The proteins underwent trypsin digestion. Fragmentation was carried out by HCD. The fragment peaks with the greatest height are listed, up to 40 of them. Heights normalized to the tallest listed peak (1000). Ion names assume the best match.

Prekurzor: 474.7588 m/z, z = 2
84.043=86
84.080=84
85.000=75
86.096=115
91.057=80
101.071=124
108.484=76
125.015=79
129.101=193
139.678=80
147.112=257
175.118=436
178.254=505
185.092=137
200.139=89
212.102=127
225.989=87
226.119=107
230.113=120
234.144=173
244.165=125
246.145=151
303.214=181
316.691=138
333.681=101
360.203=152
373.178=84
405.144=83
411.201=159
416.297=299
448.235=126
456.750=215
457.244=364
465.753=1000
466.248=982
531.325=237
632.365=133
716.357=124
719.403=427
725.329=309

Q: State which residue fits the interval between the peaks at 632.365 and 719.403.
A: They sit 87.038 apart, and that matches serine (S) (residue mass 87.032).

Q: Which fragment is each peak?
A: 175.12 [y1]; 303.21 [y2]; 416.30 [y3]; 531.33 [y4]; 632.37 [y5]; 316.69 [y5^2]; 719.40 [y6]; 360.20 [y6^2]; 230.11 [b2]; 212.10 [b2-18]; 101.07 [a1]; 465.75 [prec-18^2]; 466.25 [prec-17^2]; 84.04 [imm(Q-17)]; 84.08 [imm(K-17)]; 86.10 [imm(L/I)]

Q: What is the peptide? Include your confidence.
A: {"QTSTDIKR": "99%"}

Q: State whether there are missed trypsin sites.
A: After K7; 1 in total.

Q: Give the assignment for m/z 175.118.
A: The m/z 175.118 peak is y1, meaning the last residue (R), charge 1+.